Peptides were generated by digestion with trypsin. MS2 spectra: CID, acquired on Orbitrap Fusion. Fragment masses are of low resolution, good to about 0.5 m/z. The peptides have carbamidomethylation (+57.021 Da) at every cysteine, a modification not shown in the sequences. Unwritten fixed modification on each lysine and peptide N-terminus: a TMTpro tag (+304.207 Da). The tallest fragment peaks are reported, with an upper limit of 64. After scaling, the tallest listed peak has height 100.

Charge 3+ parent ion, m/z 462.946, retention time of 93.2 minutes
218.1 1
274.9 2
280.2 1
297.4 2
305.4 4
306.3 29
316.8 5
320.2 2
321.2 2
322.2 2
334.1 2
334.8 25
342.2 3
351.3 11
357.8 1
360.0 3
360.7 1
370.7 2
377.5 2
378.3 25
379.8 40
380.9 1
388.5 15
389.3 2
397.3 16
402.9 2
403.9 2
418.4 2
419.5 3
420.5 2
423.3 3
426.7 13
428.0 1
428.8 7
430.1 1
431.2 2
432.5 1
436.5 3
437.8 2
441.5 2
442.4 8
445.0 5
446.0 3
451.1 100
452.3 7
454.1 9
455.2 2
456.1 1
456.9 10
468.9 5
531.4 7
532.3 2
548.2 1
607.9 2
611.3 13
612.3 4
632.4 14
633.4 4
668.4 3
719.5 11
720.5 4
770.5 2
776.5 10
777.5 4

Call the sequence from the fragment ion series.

Charge 3+ and m/z 462.946 put the neutral mass of the precursor at 1385.816 Da.

The y series goes from the C-terminus, and its starting value is water plus a proton (19.018):
y1 451.1: +432.1 = K(+304.21)
y2 611.3: +160.2 = C(+57.02)
y3 668.4: +57.1 = G
Delta (MH+ - last y): 718.4 = a gap of unknown composition

b series | from N-terminus | start H+ (1.007):
b2 531.4: +530.4 = a gap that may be E + P, or L/I + L/I, after taking off the terminal +304.21 (this step gives no order)
b3 632.4: +101.0 = T
b4 719.5: +87.1 = S
b5 776.5: +57.0 = G
Last b -> MH+ - H2O (whole peptide): 592.3 = a gap that may be C(+57.02) + K(+304.21) (this step gives no order)

What the steps support is {530.4}TSGCK; they leave the rest open.

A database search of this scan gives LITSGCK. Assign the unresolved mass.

[TMTpro]-LI accounts for the 530.4 gap (calc. 530.375).
Calculated mass 1385.820 Da; observed 1385.816 Da.

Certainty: 0.99
Fragment assignments:
451.1 → y1
611.3 → y2
306.3 → y2++
668.4 → y3
334.8 → y3++
378.3 → y4++
428.8 → y5++
531.4 → b2
632.4 → b3
719.5 → b4
776.5 → b5
468.9 → b6++
351.3 → b4-H2O++
379.8 → b5-H2O++
456.9 → prec-H2O+++
532.3 → b2 isotope
612.3 → y2 isotope
633.4 → b3 isotope
720.5 → b4 isotope
777.5 → b5 isotope